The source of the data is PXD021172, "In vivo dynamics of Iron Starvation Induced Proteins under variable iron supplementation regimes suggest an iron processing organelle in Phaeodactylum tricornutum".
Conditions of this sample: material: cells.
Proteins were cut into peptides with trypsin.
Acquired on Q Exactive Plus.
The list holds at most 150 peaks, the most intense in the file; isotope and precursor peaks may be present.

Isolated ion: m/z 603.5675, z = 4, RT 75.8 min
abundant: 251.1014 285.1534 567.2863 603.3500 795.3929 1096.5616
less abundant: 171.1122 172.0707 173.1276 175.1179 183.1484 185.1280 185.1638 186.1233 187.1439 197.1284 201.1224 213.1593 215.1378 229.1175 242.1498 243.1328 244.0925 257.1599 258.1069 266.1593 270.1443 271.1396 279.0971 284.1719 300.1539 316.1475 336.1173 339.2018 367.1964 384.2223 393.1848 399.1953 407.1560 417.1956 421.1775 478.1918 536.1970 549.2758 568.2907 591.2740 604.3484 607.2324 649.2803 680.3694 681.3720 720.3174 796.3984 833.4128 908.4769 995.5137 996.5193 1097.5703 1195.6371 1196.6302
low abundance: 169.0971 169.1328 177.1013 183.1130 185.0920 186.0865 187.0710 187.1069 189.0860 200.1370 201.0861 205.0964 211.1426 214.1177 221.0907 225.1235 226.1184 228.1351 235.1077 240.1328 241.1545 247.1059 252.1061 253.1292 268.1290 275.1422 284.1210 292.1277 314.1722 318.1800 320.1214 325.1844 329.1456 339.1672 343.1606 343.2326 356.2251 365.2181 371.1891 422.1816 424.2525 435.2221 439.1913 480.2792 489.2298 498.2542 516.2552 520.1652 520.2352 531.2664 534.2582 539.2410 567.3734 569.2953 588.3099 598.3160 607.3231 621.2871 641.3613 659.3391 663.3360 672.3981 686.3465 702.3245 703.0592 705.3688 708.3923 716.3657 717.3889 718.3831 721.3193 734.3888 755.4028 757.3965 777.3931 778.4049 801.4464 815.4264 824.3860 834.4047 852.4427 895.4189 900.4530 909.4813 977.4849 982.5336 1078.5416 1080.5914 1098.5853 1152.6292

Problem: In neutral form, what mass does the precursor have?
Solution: Mass (neutral) 2410.241 Da, computed as (m/z − 1.00728) × 4.

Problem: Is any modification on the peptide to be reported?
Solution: No, none to report.

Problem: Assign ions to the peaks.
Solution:
m/z 284.1719: y2 +HK
m/z 399.1953: y3 +D
m/z 567.2863: y5 +PA
m/z 680.3694: y6 +I
m/z 795.3929: y7 +D
m/z 908.4769: y8 +I
m/z 995.5137: y9 +S
m/z 498.2542: y9^2
m/z 1096.5616: y10 +T
m/z 1195.6371: y11 +V
m/z 598.3160: y11^2
m/z 185.1280: b2 +AI
m/z 300.1539: b3 +D
m/z 520.2352: b5 +YG
m/z 591.2740: b6 +A
m/z 720.3174: b7 +E
m/z 833.4128: b8 +I
m/z 266.1593: y2-18
m/z 549.2758: y5-18
m/z 275.1422: y5-18^2
m/z 663.3360: y6-17
m/z 777.3931: y7-18
m/z 977.4849: y9-18
m/z 1078.5416: y10-18
m/z 258.1069: internal GAE
m/z 271.1396: internal VNG
m/z 284.1210: internal PAD
m/z 285.1534: internal NGL
m/z 292.1277: internal YGA
m/z 314.1722: internal AEI
m/z 316.1475: internal SID
m/z 336.1173: internal DYG
m/z 371.1891: internal GAEI
m/z 384.2223: internal IVNG
m/z 407.1560: internal DYGA
m/z 417.1956: internal TSID
m/z 568.2907: y5+i
m/z 569.2953: y5+2i
m/z 681.3720: y6+i
m/z 721.3193: b7+i
m/z 796.3984: y7+i
m/z 909.4813: y8+i
m/z 996.5193: y9+i
m/z 1097.5703: y10+i
m/z 1196.6302: y11+i

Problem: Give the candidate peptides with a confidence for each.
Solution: AIDYGAEIVNGLVTSIDIPADHK
Confidence: 99%
Alternatives: none found